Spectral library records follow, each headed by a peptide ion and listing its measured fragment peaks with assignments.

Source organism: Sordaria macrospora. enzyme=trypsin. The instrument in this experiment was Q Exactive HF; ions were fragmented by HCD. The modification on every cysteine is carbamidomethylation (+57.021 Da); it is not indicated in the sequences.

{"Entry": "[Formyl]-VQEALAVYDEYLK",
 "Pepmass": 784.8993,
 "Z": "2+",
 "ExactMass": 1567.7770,
 "mz": [120.081, 128.071, 129.066, 129.102, 130.086, 133.085, 136.076, 143.117, 145.097, 147.113, 223.467, 228.134, 238.119, 241.082, 245.077, 256.129, 258.109, 260.196, 263.138, 279.099, 282.216, 284.197, 284.819, 293.114, 327.601, 346.288, 357.176, 367.161, 368.146, 385.172, 408.140, 423.262, 438.198, 456.210, 521.224, 551.276, 552.300, 569.295, 571.205, 578.252, 640.328, 667.328, 670.277, 741.304, 830.396, 929.463, 1000.501, 1113.581, 1184.611],
 "i": [291, 826, 1489, 505, 378, 245, 1094, 247, 1573, 1136, 386, 913, 373, 1832, 361, 6973, 1475, 1027, 222, 469, 195, 208, 210, 248, 253, 218, 243, 1238, 248, 10000, 1432, 1079, 936, 7339, 250, 216, 1045, 2141, 454, 232, 1022, 1305, 314, 329, 2717, 1868, 3274, 2155, 877],
 "label": ["", "b1", "", "y1-H2O", "y1-NH3", "", "Imm-Y", "", "", "y1", "", "a2", "b2-H2O", "", "int DE", "b2", "int QE", "y2", "int VY", "int YD", "", "int LAV", "", "int EY", "", "", "a3", "b3-H2O", "b3-NH3", "b3", "int YDE", "y3", "b4-H2O", "b4", "int DEYL", "b5-H2O", "y4", "b5", "int YDEY", "", "b6", "y5", "", "", "y6", "y7", "y8", "y9", "y10"]}
Confidence in the match: 0.90

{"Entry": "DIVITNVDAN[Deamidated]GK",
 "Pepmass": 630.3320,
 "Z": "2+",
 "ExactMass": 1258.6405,
 "mz": [89.061, 100.051, 101.072, 117.528, 120.081, 129.103, 130.086, 133.086, 136.076, 141.103, 142.123, 147.113, 152.107, 157.502, 159.077, 169.134, 173.129, 177.113, 185.165, 187.144, 193.097, 197.129, 201.124, 204.135, 213.160, 215.140, 216.098, 221.137, 226.155, 229.119, 230.115, 241.470, 242.149, 244.166, 254.150, 272.160, 305.098, 315.205, 319.162, 328.188, 329.145, 340.776, 343.199, 345.213, 372.189, 390.200, 446.265, 487.219, 497.243, 503.309, 505.226, 604.294, 632.343, 689.359, 718.344, 803.406, 804.399, 819.386, 916.483, 932.468, 933.485, 1031.539, 1044.544, 1145.595],
 "i": [1587, 261, 307, 253, 334, 1135, 561, 2612, 1285, 470, 1838, 462, 1146, 267, 958, 277, 2457, 1046, 1299, 3022, 293, 867, 10000, 1630, 351, 1525, 546, 302, 396, 6587, 2067, 233, 263, 2605, 1915, 390, 407, 475, 1520, 2542, 313, 246, 445, 1096, 237, 1843, 417, 432, 289, 370, 1388, 465, 334, 1252, 1064, 1863, 925, 2656, 1206, 1920, 293, 450, 1760, 351],
 "label": ["", "", "", "", "", "y1-H2O", "y1-NH3", "", "", "", "", "y1", "", "", "", "", "", "", "int IV-CO", "int IT-CO", "", "int IT-H2O", "a2", "y2", "int IV", "int IT", "int TN", "", "", "b2", "", "", "", "", "", "", "", "", "y3", "b3", "int NVD", "", "", "", "y4-H2O", "y4", "", "y5-H2O", "", "", "y5", "y6", "", "", "y7", "", "", "y8", "", "y9", "", "y10", "", ""]}
Confidence in the match: 0.99